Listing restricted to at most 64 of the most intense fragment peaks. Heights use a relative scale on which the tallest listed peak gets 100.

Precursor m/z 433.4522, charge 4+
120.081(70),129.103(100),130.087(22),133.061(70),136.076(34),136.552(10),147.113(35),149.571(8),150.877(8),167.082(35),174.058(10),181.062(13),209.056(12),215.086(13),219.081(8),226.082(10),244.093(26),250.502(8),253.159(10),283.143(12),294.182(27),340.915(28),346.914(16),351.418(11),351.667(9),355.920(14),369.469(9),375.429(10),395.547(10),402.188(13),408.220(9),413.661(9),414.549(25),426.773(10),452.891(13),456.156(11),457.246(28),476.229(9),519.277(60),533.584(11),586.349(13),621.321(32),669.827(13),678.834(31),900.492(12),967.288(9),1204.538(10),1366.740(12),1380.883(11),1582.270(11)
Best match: DQMDGFHDSIKYFK, 0.99
PTMs: none
Precursor mass error: +1.6 ppm
Matched intensity: 55%
Cleavages seen: 9 of 13
Stretches of unproven order: D1-Q2, D8-K11
Identified fragments:
147.113: y1+
294.182: y2+
457.246: y3+
900.492: y7+
519.277: y8++
395.547: y9+++
621.321: y10++
414.549: y10+++
678.834: y11++
452.891: y11+++
244.093: b2+
129.103: y1-H2O+
130.087: y1-NH3+
669.827: y11-H2O++
226.082: b2-H2O+
120.081: imm. F
136.076: imm. Y

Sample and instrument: Peptides were generated by digestion with Asp-N. Instrument used: Orbitrap Exploris 480. Fragmentation used: HCD.